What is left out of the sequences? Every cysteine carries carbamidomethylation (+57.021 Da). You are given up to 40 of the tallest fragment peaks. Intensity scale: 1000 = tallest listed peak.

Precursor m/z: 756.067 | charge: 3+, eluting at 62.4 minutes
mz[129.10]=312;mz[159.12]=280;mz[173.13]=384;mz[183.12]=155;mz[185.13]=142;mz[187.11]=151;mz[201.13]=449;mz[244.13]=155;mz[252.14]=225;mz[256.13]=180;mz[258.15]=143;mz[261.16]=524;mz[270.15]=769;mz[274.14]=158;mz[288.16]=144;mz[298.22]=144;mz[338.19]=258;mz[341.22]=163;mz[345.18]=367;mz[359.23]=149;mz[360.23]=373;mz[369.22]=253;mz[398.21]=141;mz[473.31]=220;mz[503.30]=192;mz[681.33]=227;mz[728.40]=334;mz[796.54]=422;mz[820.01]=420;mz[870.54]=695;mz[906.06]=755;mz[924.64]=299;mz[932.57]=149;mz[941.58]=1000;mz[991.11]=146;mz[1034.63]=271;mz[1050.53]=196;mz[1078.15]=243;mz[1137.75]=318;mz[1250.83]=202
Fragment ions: y2 +YR (338.19), y5 +VED (681.33), y8 +QQL (1050.53), b5 (503.30)
Suggested sequence: GKFGIPM(+15.99)ENLIQQLVEDYR [0.60]
Precursor neutral mass: 2265.179 Da

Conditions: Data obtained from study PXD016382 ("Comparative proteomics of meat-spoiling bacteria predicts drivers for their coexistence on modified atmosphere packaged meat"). Recorded for this sample: material: bacterial cells; medium: meat simulation medium; time: exponential growth phase. Digestion of the proteins employed trypsin. Instrument and fragmentation method: Q Exactive HF-X, HCD.